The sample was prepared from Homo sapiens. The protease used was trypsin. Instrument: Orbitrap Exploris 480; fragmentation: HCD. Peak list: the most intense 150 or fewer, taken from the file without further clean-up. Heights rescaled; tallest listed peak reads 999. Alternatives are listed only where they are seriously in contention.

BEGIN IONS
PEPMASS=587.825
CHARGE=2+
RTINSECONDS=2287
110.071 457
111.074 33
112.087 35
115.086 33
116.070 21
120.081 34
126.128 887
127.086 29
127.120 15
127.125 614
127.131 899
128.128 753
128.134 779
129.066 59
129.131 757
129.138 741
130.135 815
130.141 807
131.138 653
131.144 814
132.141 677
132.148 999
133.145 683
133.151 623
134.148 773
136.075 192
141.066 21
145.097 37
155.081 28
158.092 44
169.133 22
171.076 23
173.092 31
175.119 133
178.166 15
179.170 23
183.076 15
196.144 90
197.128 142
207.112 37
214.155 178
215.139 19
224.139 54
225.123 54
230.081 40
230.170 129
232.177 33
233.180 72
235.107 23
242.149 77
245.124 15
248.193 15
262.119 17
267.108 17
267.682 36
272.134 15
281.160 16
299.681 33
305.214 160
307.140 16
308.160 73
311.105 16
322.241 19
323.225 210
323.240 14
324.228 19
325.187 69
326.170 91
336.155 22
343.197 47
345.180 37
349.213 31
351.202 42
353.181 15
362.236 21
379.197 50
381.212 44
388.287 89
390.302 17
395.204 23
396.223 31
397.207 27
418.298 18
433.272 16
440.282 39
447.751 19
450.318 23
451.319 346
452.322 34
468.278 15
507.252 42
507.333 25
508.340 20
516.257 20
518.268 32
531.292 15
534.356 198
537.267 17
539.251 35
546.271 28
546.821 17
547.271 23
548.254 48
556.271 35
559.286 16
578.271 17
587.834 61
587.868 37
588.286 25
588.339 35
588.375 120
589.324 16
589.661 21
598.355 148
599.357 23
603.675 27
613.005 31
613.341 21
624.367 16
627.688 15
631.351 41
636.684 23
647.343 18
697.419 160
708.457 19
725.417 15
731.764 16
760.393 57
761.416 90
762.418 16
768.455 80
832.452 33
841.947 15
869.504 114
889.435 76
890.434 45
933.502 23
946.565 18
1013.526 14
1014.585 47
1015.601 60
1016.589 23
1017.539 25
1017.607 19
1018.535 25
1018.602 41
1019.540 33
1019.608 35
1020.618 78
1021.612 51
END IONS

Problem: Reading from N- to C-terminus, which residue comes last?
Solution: Lysine (K)

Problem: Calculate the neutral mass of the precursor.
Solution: 1173.635 Da, i.e. (m/z − 1.00728) × 2.

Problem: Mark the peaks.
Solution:
mz,ion
451.319,y1
598.355,y2
761.416,y3
832.452,y4
933.502,y5
242.149,b2
343.197,b3
534.356,y2-CH4SO
697.419,y3-CH4SO
768.455,y4-CH4SO
869.504,y5-CH4SO
224.139,b2-H2O
225.123,b2-NH3
325.187,b3-H2O
326.170,b3-NH3
396.223,b4-H2O
397.207,b4-NH3
559.286,b5-H2O
214.155,a2
336.155,TAY internal
136.075,immonium Y
305.214,whole tag
126.128,reporter
127.120,reporter
127.125,reporter
127.131,reporter
128.128,reporter
128.134,reporter
129.131,reporter
129.138,reporter
130.135,reporter
130.141,reporter
131.138,reporter
131.144,reporter
132.141,reporter
132.148,reporter
133.145,reporter
133.151,reporter
134.148,reporter
452.322,y1 isotope
599.357,y2 isotope
762.418,y3 isotope

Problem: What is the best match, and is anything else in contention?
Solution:
1) QLTAYM(ox)K(tmtpro) - 0.99

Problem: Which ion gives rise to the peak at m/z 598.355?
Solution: Ion y2 is the peak at m/z 598.355: the last 2 residues (MK), charge 1+.